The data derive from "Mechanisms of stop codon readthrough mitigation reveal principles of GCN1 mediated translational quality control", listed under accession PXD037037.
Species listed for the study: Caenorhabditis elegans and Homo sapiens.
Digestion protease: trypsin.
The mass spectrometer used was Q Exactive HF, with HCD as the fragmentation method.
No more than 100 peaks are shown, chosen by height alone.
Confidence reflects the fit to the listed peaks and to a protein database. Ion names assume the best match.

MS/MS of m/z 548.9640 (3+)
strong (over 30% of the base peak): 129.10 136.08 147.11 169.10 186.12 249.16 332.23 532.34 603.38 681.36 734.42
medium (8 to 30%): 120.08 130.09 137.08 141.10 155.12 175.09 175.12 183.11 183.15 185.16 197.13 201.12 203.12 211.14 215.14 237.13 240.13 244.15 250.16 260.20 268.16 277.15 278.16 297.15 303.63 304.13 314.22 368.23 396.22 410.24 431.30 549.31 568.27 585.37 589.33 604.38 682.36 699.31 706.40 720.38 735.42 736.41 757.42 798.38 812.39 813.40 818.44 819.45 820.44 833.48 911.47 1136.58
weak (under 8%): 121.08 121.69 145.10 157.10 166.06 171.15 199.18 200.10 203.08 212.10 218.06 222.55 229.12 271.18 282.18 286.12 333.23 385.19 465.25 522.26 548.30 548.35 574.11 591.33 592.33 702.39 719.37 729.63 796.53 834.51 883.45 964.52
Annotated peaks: 147.11 -> y1 +K | 332.23 -> y2 +K[+57.0215] | 431.30 -> y3 +V | 532.34 -> y4 +T | 603.38 -> y5 +A | 734.42 -> y6 +M | 833.48 -> y7 +V | 964.52 -> y8 +M | 1136.58 -> y10 +GD | 211.14 -> b2 +LP | 282.18 -> b3 +A | 410.24 -> b5 +AG | 681.36 -> b8 +VGD | 812.39 -> b9 +M | 911.47 -> b10 +V | 129.10 -> y1-H2O | 130.09 -> y1-NH3 | 314.22 -> y2-H2O | 585.37 -> y5-H2O | 183.15 -> a2 | 200.10 -> int(AAG) | 240.13 -> int(PAA) | 286.12 -> int(MAT-H2O) | 297.15 -> int(PAAG) | 304.13 -> int(MAT) | 396.22 -> int(PAAGV) | 604.38 -> y5 isotope | 682.36 -> b8 isotope | 735.42 -> y6 isotope
Possible peptides:
- LPAAGVGDMVMATVK[+57.0215]K (90%)
Modifications: carbamidomethylation on K15 | Molecular formula: C71H125N19O21S2 | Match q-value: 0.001 | Measured neutral mass: 1643.870 Da | Residues whose order the peaks leave open: L1-P2, A4-G5, G7-D8